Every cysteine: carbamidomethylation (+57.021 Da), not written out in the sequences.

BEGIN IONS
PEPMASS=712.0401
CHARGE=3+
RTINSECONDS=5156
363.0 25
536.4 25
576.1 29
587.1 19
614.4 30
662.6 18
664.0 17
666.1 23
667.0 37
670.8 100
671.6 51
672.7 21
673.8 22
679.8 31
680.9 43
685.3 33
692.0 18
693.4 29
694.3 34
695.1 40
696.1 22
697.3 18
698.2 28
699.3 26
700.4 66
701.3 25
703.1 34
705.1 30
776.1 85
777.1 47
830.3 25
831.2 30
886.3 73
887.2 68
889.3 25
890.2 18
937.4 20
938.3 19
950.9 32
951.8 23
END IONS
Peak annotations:
mz,ion
363.0,y3+
576.1,y5+
705.1,y6+
776.1,y7+
889.3,y8+
831.2,y17++
937.4,y19++
536.4,b11++
679.8,b14++
950.9,b19++
670.8,b14-H2O++
587.1,b5+ or y12-H2O++
886.3,b8+ or b18++
777.1,y7+ 13C
Top hit: FLNVLDALGGASSLAENVESK - 99%
Calculated mass: 2133.0954 Da
Residues whose order the peaks leave open: F1-L2, N3-V4, L5-A11, N17-V18, S20-K21

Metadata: The peptides result from digestion with trypsin. MS2 fragmentation method: CID. Low-resolution MS/MS; allow 0.5 m/z on fragment masses.